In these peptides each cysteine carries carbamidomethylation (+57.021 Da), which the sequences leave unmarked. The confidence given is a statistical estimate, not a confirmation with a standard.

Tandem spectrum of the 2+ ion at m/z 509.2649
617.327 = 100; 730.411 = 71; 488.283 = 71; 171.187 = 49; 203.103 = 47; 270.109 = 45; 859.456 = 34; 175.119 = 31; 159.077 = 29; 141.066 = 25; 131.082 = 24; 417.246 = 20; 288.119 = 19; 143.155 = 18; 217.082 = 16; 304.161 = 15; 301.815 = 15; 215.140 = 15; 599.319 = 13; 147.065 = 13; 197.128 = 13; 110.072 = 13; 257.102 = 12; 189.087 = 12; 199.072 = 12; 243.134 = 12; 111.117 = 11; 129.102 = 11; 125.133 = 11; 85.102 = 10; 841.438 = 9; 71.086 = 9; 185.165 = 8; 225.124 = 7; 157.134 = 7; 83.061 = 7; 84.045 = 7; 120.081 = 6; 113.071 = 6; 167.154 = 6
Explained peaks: 84.045 -> immonium E-18, 131.082 -> a2, 141.066 -> b2-18, 159.077 -> b2, 175.119 -> y1, 189.087 -> int. SE-28, 199.072 -> int. SE-18, 215.140 -> int. EL-28, 217.082 -> int. SE, 225.124 -> int. EL-18, 243.134 -> int. EL, 270.109 -> b3-18, 288.119 -> b3, 304.161 -> y2, 417.246 -> y3, 488.283 -> y4, 599.319 -> y5-18, 617.327 -> y5, 730.411 -> y6, 841.438 -> y7-18, 859.456 -> y7
Leading candidate: ASELEALER, firm, 99%
PTMs: none
Precursor error: +1.4 ppm
Matched intensity: 68%
Bond coverage: 7 of 8
Species: Sordaria macrospora
Measured neutral mass: 1016.515 Da

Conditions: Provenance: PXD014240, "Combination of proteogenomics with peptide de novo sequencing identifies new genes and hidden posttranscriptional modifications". Sample: Sordaria macrospora. Proteogenomics study refining the genome annotation of the model fungus Sordaria macrospora by combining database searches, six-frame translation and de novo peptide sequencing. Wild-type mycelium was grown in different media (BMM, CM, SWG) and for different times (2 to 7 days) to cover developmental and physiological states, including detection of A-to-I RNA editing events. Sample conditions: strain: R19027 (wild type); genotype: wild type; genome: PRJNA391581; material: mycelium; time: 7 days; medium: BMM liquid medium; method: trypsin digestion, pH 8. Digest: trypsin.